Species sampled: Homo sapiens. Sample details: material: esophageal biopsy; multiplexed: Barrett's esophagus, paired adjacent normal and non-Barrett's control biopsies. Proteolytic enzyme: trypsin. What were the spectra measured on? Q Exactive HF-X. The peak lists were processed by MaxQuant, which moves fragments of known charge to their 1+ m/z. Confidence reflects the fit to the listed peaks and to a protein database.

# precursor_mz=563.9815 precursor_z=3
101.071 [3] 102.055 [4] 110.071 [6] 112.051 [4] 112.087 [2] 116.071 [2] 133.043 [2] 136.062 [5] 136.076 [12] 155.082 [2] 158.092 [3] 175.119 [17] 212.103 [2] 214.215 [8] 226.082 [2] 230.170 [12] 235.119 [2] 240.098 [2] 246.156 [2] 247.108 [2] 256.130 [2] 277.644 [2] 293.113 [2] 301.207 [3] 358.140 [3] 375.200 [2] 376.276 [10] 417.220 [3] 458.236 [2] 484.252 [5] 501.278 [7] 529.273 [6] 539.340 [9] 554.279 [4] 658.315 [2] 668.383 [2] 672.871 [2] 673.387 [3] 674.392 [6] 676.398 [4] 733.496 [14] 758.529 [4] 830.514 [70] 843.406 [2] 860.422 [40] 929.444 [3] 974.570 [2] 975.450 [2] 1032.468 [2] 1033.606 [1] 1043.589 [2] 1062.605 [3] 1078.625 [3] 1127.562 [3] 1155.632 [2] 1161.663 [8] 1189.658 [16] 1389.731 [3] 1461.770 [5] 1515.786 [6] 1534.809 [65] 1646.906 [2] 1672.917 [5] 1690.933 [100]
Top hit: [+229.1629]-AK[+229.1629]GN[+0.9840]GSSQPGTAR [near certain]
Formula: C64[13C]8H122N20[15N]2O24
Share of listed intensity explained: 38%
Bond coverage: 8 of 12
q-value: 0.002
From protein: Ras-related protein Rab-21 (RAB21, Q9UL25)
Order not fixed by the main ion series: G5-S6, S7-Q8, P9-T11
Peak annotations:
y1	175.119
y2	246.156
y5	501.278
y9	860.422
y10	975.450
y11	1032.468
y12	1389.731
b1	301.207
b4	830.514
b6	974.570
b8	1189.658
y1-NH3	158.092
y5-NH3	484.252
b7-H2O	1043.589
a8	1161.663
int(PGT)	256.130
immonium Q	101.071
immonium R-NH3	112.087
tag ion	230.170